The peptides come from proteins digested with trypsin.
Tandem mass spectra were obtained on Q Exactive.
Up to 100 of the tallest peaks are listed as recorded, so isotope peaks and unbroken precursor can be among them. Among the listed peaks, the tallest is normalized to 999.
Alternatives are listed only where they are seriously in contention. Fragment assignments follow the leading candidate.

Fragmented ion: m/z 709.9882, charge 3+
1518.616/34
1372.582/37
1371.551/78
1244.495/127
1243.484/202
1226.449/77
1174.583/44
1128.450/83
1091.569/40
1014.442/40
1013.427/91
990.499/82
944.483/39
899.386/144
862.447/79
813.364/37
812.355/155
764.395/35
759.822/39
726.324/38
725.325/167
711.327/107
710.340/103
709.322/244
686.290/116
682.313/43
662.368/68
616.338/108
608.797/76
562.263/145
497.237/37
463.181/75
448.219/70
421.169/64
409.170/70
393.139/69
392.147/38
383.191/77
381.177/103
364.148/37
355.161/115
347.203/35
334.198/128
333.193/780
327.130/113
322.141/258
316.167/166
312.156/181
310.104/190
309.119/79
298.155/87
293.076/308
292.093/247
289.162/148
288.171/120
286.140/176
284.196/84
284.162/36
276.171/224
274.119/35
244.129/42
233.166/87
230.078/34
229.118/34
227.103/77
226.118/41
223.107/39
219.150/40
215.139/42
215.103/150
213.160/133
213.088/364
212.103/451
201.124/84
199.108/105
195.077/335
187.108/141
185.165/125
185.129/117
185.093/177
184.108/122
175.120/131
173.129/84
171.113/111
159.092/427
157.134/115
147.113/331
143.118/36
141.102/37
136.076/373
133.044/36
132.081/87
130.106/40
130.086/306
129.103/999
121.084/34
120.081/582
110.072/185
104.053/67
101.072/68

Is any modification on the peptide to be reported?
No, there is none to report.

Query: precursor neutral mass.
The value is 2126.943 Da, the product of (m/z − 1.00728) and 3.

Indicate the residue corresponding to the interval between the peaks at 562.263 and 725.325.
The two peaks differ by 163.062; this matches tyrosine (Y), residue mass 163.063.

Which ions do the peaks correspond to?
| m/z | ion |
|---|---|
| 147.11 | y1 |
| 333.19 | y2 |
| 448.22 | y3 |
| 562.26 | y4 |
| 725.33 | y5 |
| 812.36 | y6 |
| 899.39 | y7 |
| 1013.43 | y8 |
| 1128.45 | y9 |
| 1243.48 | y10 |
| 686.29 | y11(2+) |
| 759.82 | y12(2+) |
| 212.10 | b2 |
| 327.13 | b3 |
| 497.24 | b5 |
| 129.10 | y1-H2O |
| 130.09 | y1-NH3 |
| 316.17 | y2-NH3 |
| 1226.45 | y10-NH3 |
| 195.08 | b2-NH3 |
| 309.12 | b3-H2O |
| 310.10 | b3-NH3 |
| 409.17 | b4-NH3 |
| 184.11 | a2 |
| 143.12 | int(VA-CO) |
| 157.13 | int(AL-CO) |
| 171.11 | int(VA) |
| 185.09 | int(PD-CO) |
| 185.13 | int(AL) |
| 187.11 | int(DV-CO) |
| 213.09 | int(PD) |
| 215.10 | int(DV) |
| 230.08 | int(DN) |
| 244.13 | int(KD) |
| 276.17 | int(FK) |
| 284.20 | int(VAL) |
| 286.14 | int(DVA) |
| 312.16 | int(PDV) |
| 383.19 | int(PDVA) |
| 393.14 | int(YND) |
| 120.08 | imm(F) |
| 136.08 | imm(Y) |
| 159.09 | imm(W) |
| 121.08 | imm(F)+i |
| 130.11 | y1-H2O+i |
| 334.20 | y2+i |
| 726.32 | y5+i |
| 813.36 | y6+i |
| 1244.50 | y10+i |

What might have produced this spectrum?
NPDVALFKDDNSSYNDWK (prob. 0.99)

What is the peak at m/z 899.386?
It is y7 at m/z 899.386: the last 7 residues (SSYNDWK), charge 1+.

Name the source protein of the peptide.
glucokinase (NCU00575, Q7SF75), residues 563 to 580.